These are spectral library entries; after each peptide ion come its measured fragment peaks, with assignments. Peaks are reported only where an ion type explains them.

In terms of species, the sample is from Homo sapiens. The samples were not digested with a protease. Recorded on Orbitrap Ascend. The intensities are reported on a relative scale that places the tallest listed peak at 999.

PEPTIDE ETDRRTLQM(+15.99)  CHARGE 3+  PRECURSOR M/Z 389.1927
[166.053,154] = y1
[213.087,608] = b2-18
[277.085,25] = y2-17
[414.257,40] = int. RRT
[518.765,23] = y8^2+
[527.340,36] = int. RRTL
[640.316,134] = b5-18
[658.326,43] = b5
[731.379,82] = a6
[741.368,561] = b6-18
[756.448,101] = y6-64
[759.374,87] = b6
[854.449,999] = b7-18
[871.475,509] = y7-64
[972.522,469] = a8
[1000.517,411] = b8
[1019.498,51] = y8-17
How sure: 0.95

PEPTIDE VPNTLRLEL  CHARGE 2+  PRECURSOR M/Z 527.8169
[132.102,30] = y1
[169.134,29] = a2
[197.128,26] = b2
[212.103,36] = int. PN
[243.134,17] = y2-18
[530.331,27] = y4
[643.414,59] = y5
[744.462,83] = y6
[840.496,12] = y7-18
[841.483,16] = y7-17
[858.505,317] = y7
[937.547,145] = y8-18
[938.533,70] = y8-17
[955.558,999] = y8
[1054.620,314] = p
How sure: 0.99